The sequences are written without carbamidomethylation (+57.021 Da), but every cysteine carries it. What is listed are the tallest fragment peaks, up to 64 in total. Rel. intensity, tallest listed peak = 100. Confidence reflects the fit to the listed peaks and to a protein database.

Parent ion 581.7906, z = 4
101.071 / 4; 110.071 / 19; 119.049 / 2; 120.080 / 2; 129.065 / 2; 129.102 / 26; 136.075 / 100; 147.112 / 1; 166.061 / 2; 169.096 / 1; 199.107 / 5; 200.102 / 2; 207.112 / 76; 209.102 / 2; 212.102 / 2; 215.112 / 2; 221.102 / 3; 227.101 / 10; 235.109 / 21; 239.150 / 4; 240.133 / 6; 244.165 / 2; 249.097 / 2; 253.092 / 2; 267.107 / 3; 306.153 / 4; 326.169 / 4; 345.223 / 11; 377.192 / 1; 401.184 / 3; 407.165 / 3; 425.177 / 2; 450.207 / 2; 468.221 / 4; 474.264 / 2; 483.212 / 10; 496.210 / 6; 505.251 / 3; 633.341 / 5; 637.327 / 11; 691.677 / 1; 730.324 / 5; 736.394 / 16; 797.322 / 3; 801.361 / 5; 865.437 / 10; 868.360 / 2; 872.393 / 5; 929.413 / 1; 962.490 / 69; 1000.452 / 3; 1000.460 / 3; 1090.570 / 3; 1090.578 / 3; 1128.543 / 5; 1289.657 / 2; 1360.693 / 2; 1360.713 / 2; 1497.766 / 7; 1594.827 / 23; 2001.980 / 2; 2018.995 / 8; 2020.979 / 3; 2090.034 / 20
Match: AYAGTEHPHAAQKPEVYELRG
Estimated probability: 0.99
Precursor error: -0.5 ppm
Matched intensity: 78%
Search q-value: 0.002
Order taken from the database: A1-Y2, G4-H7, A10-Q12, L19-G21
Peak labels:
101.071 / 4 "immonium Q"; 110.071 / 19 "immonium H"; 119.049 / 2 "?"; 120.080 / 2 "?"; 129.065 / 2 "internal AG"; 129.102 / 26 "?"; 136.075 / 100 "immonium Y"; 147.112 / 1 "?"; 166.061 / 2 "?"; 169.096 / 1 "?"; 199.107 / 5 "internal PE-CO"; 200.102 / 2 "internal AQ"; 207.112 / 76 "a2"; 209.102 / 2 "internal HA"; 212.102 / 2 "?"; 215.112 / 2 "y2-NH3"; 221.102 / 3 "?"; 227.101 / 10 "internal PE"; 235.109 / 21 "b2"; 239.150 / 4 "?"; 240.133 / 6 "?"; 244.165 / 2 "?"; 249.097 / 2 "internal EH-H2O"; 253.092 / 2 "?"; 267.107 / 3 "internal EH"; 306.153 / 4 "internal PHA"; 326.169 / 4 "internal PEV"; 345.223 / 11 "y3"; 377.192 / 1 "internal PHAA"; 401.184 / 3 "?"; 407.165 / 3 "?"; 425.177 / 2 "internal GTEH"; 450.207 / 2 "?"; 468.221 / 4 "?"; 474.264 / 2 "y4"; 483.212 / 10 "?"; 496.210 / 6 "?"; 505.251 / 3 "internal PHAAQ"; 633.341 / 5 "internal PHAAQK"; 637.327 / 11 "y5"; 691.677 / 1 "?"; 730.324 / 5 "?"; 736.394 / 16 "y6"; 797.322 / 3 "?"; 801.361 / 5 "?"; 865.437 / 10 "y7"; 868.360 / 2 "?"; 872.393 / 5 "?"; 929.413 / 1 "?"; 962.490 / 69 "y8"; 1000.452 / 3 "?"; 1000.460 / 3 "?"; 1090.570 / 3 "?"; 1090.578 / 3 "y9"; 1128.543 / 5 "?"; 1289.657 / 2 "?"; 1360.693 / 2 "?"; 1360.713 / 2 "y12"; 1497.766 / 7 "y13"; 1594.827 / 23 "y14"; 2001.980 / 2 "y18-NH3"; 2018.995 / 8 "y18"; 2020.979 / 3 "?"; 2090.034 / 20 "y19"

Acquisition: Proteins were cut into peptides with trypsin. Source instrument: Q Exactive. Where isotope peaks gave a fragment's charge, it was converted to its singly charged m/z.